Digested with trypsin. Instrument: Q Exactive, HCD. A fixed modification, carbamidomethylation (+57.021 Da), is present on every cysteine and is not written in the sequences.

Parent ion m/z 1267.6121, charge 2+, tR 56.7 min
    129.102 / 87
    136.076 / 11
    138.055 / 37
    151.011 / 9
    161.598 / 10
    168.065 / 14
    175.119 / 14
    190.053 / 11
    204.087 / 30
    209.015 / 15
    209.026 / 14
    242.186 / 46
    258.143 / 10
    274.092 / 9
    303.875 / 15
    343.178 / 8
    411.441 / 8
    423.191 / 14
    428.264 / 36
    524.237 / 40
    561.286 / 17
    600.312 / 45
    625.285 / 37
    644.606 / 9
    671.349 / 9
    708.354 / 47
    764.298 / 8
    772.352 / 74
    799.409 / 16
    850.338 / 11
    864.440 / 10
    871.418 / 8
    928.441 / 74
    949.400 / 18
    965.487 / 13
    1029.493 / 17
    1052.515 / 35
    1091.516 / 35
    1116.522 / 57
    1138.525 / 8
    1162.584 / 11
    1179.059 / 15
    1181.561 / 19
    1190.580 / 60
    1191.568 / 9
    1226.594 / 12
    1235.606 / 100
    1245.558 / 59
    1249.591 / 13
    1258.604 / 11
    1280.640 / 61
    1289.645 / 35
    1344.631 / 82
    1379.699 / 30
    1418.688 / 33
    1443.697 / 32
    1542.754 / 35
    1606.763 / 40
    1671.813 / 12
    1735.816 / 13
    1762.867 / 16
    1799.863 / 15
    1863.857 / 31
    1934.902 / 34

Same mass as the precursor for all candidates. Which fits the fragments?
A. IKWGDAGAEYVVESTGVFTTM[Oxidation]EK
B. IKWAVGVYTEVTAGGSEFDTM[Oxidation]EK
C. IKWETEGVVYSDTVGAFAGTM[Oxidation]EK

IKWGDAGAEYVVESTGVFTTM[Oxidation]EK (A). Ion matches (b and y): 25 for A, 4 for B and 4 for C.

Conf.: 99%
Identified fragments: 1235.606 = precursor-CH4SO 2+, 129.102 = y1-H2O, 1344.631 = y12, 772.352 = y6, 928.441 = b9, 1280.640 = y12-CH4SO, 1190.580 = b11, 1245.558 = y11, 1116.522 = y10, 708.354 = y6-CH4SO, 242.186 = b2, 600.312 = b5, 1606.763 = b15, 524.237 = y4, 625.285 = y5, 428.264 = b3, 1091.516 = b10, 1542.754 = y14-CH4SO, 1289.645 = b12, 1934.902 = y18, 1418.688 = b13, 1443.697 = y13, 1863.857 = y17, 1379.699 = y13-CH4SO, 1181.561 = y11-CH4SO, 1029.493 = y9, 561.286 = y5-CH4SO, 1762.867 = b17, 799.409 = b8, 1799.863 = y17-CH4SO, 423.191 = y3, 1735.816 = y15, 965.487 = y9-CH4SO, 1671.813 = y15-CH4SO, 1258.604 = precursor-H2O 2+, 136.076 = Y immonium, 1162.584 = a11, 258.143 = y2-H2O, 864.440 = y8-CH4SO, 671.349 = b6, 871.418 = y7